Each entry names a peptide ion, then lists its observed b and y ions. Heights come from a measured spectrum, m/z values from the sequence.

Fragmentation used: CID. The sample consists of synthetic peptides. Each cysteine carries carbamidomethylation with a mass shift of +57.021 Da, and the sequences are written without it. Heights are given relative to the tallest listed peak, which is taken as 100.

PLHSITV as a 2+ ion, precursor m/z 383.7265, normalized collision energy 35
110.0706: 1 "Imm-H"
118.0863: 17 "y1"
211.1441: 1 "b2"
219.1339: 100 "y2"
274.6632: 10 "b5²⁺"
325.1870: 97 "b6²⁺"
332.2180: 3 "y3"
335.2001: 2 "y6²⁺"
348.2030: 15 "b3"
419.2500: 3 "y4"
435.2350: 12 "b4"
548.3191: 71 "b5"
556.3090: 2 "y5"
649.3668: 72 "b6"
669.3930: 1 "y6"

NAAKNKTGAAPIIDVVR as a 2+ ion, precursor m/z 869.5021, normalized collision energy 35
257.1244: 3 "b3"
274.1874: 2 "y2"
373.2558: 15 "y3"
385.2194: 4 "b4"
441.7740: 4 "y8²⁺"
464.2540: 2 "b10²⁺"
488.2827: 6 "y4"
499.2623: 14 "b5"
601.3668: 7 "y5"
620.3746: 3 "y12²⁺"
625.8644: 1 "b13²⁺"
627.3573: 15 "b6"
677.3961: 5 "y13²⁺"
714.4509: 3 "y6"
728.4050: 10 "b7"
732.9121: 7 "b15²⁺"
741.4435: 30 "y14²⁺"
776.9621: 32 "y15²⁺"
782.4463: 5 "b16²⁺"
785.4265: 7 "b8"
811.5036: 60 "y7"
812.4807: 27 "y16²⁺"
856.4636: 12 "b9"
882.5407: 33 "y8"
927.5007: 23 "b10"
953.5778: 19 "y9"
1010.5993: 80 "y10"
1111.6470: 100 "y11"
1137.6375: 4 "b12"
1239.7419: 35 "y12"
1250.7216: 5 "b13"
1353.7849: 52 "y13"
1365.7485: 16 "b14"
1464.8169: 2 "b15"
1481.8799: 4 "y14"
1563.8854: 6 "b16"

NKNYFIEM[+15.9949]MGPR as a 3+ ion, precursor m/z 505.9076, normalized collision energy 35
175.1190: 9 "y1"
230.6205: 6 "y4²⁺"
243.1452: 12 "b2"
272.1717: 44 "y2"
304.1382: 18 "y5²⁺"
329.1932: 100 "y3"
334.1635: 21 "b5²⁺"
357.1881: 9 "b3"
368.6595: 41 "y6²⁺"
390.7056: 44 "b6²⁺"
425.2015: 50 "y7²⁺"
455.2269: 56 "b7²⁺"
460.2337: 65 "y4"
498.7357: 41 "y8²⁺"
520.2514: 41 "b4"
528.7446: 38 "b8²⁺"
580.2674: 21 "y9²⁺"
594.2648: 71 "b9²⁺"
607.2690: 65 "y5"
622.7756: 65 "b10²⁺"
637.2888: 24 "y10²⁺"
667.3198: 79 "b5"
671.3019: 9 "b11²⁺"
701.3363: 9 "y11²⁺"
736.3116: 88 "y6"
780.4039: 35 "b6"
849.3958: 24 "y7"
909.4465: 9 "b7"
1056.4819: 6 "b8"

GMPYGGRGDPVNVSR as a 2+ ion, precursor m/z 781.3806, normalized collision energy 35
671.3835: 98 "y6"
687.3497: 4 "y13²⁺"
694.3248: 7 "b14²⁺"
719.3293: 3 "b7"
843.4319: 3 "y8"
891.3777: 100 "b9"
1087.4989: 2 "b11"
1201.5419: 1 "b12"
1387.6423: 2 "b14"

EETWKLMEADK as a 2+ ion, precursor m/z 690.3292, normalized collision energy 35
259.0925: 7 "b2"
262.1397: 18 "y2"
297.1336: 3 "y5²⁺"
333.1768: 47 "y3"
360.1401: 9 "b3"
417.7231: 4 "y7²⁺"
462.2195: 31 "y4"
510.7628: 23 "y8²⁺"
546.2195: 6 "b4"
559.7630: 3 "b9²⁺"
561.2866: 91 "y9²⁺"
593.2599: 70 "y5"
617.2764: 13 "b10²⁺"
625.8079: 36 "y10²⁺"
674.3144: 8 "b5"
706.3440: 100 "y6"
787.3985: 17 "b6"
834.4390: 76 "y7"
918.4390: 14 "b7"
1020.5182: 35 "y8"
1047.4816: 17 "b8"
1118.5187: 8 "b9"
1121.5659: 26 "y9"
1233.5457: 28 "b10"

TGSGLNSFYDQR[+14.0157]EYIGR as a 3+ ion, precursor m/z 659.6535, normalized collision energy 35
246.1084: 2 "b3"
416.2140: 6 "b5"
468.2565: 64 "y7²⁺"
508.2878: 2 "y4"
525.7700: 4 "y8²⁺"
530.2569: 2 "b6"
607.3016: 27 "y9²⁺"
617.2889: 1 "b7"
637.3304: 4 "y5"
680.8359: 19 "y10²⁺"
724.3519: 34 "y11²⁺"
781.3734: 100 "y12²⁺"
837.9153: 16 "y13²⁺"
866.4261: 48 "y14²⁺"
909.9421: 46 "y15²⁺"
938.4528: 8 "y16²⁺"
1042.4476: 7 "b10"

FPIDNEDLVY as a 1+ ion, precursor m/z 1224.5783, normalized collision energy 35
358.2125: 2 "b3"
473.2395: 11 "b4"
587.2824: 12 "b5"
638.3032: 5 "y5"
716.3250: 19 "b6"
752.3461: 3 "y6"
831.3519: 33 "b7"
867.3730: 3 "y7"
944.4360: 24 "b8"
980.4571: 3 "y8"
1043.5044: 100 "b9"
1077.5099: 4 "y9"

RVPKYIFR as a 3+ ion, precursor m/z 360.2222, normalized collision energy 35
175.1190: 9 "y1"
218.1394: 2 "y3²⁺"
241.1659: 13 "b4²⁺"
256.1768: 34 "b2"
299.6710: 56 "y4²⁺"
322.1874: 100 "y2"
353.2296: 11 "b3"
379.2396: 8 "b6²⁺"
412.2449: 3 "y6²⁺"
435.2714: 64 "y3"
452.7738: 1 "b7²⁺"
461.7791: 2 "y7²⁺"
481.3245: 73 "b4"
598.3348: 42 "y4"
644.3879: 2 "b5"

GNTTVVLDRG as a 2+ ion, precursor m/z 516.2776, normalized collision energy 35
172.0717: 2 "b2"
232.1404: 4 "y2"
273.1194: 5 "b3"
329.6978: 2 "y6²⁺"
347.1674: 22 "y3"
374.1670: 6 "b4"
430.7455: 6 "y8²⁺"
460.2514: 39 "y4"
473.2354: 40 "b5"
478.7616: 63 "b9²⁺"
559.3198: 100 "y5"
572.3038: 13 "b6"
658.3882: 25 "y6"
685.3879: 17 "b7"
759.4359: 15 "y7"
800.4149: 3 "b8"
860.4836: 6 "y8"

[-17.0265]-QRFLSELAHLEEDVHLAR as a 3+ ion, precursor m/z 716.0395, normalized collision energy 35
246.1561: 3 "y2"
248.6532: 1 "y4²⁺"
268.1404: 4 "b2"
298.1874: 1 "y5²⁺"
359.2401: 7 "y3"
415.2088: 1 "b3"
420.2221: 1 "y7²⁺"
429.2294: 1 "b7²⁺"
464.7480: 2 "b8²⁺"
496.2990: 18 "y4"
528.2929: 3 "b4"
533.2775: 81 "b9²⁺"
541.2855: 7 "y9²⁺"
589.8195: 16 "b10²⁺"
595.3674: 43 "y5"
609.8149: 43 "y10²⁺"
615.3250: 3 "b5"
645.3335: 9 "y11²⁺"
654.3408: 37 "b11²⁺"
701.8755: 11 "y12²⁺"
710.3944: 10 "y6"
718.8621: 1 "b12²⁺"
744.3675: 23 "b6"
766.3968: 1 "y13²⁺"
776.3755: 57 "b13²⁺"
809.9128: 5 "y14²⁺"
825.9097: 13 "b14²⁺"
839.4370: 36 "y7"
857.4516: 22 "b7"
894.4392: 16 "b15²⁺"
928.4887: 100 "b8"
939.9891: 15 "y16²⁺"
950.9813: 11 "b16²⁺"
968.4796: 77 "y8"
986.4998: 12 "b17²⁺"
1065.5476: 14 "b9"
1081.5636: 47 "y9"
1178.6317: 1 "b10"
1218.6226: 6 "y10"
1289.6597: 1 "y11"
1650.8123: 1 "b14"

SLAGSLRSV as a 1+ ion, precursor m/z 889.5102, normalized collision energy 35
329.1819: 4 "b4"
361.2194: 6 "y3"
416.2140: 4 "b5"
474.3035: 6 "y4"
529.2980: 5 "b6"
561.3355: 4 "y5"
618.3569: 10 "y6"
685.3992: 100 "b7"
689.3940: 11 "y7"
772.4312: 32 "b8"
802.4781: 4 "y8"

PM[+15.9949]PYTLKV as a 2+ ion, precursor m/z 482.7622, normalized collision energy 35
245.0954: 44 "b2"
246.1812: 11 "y2"
359.2653: 2 "y3"
360.7182: 1 "y6²⁺"
424.2227: 9 "b7²⁺"
434.2359: 10 "y7²⁺"
460.3130: 11 "y4"
505.2115: 4 "b4"
606.2592: 3 "b5"
623.3763: 1 "y5"
719.3433: 40 "b6"
720.4291: 100 "y6"
847.4382: 4 "b7"
867.4645: 2 "y7"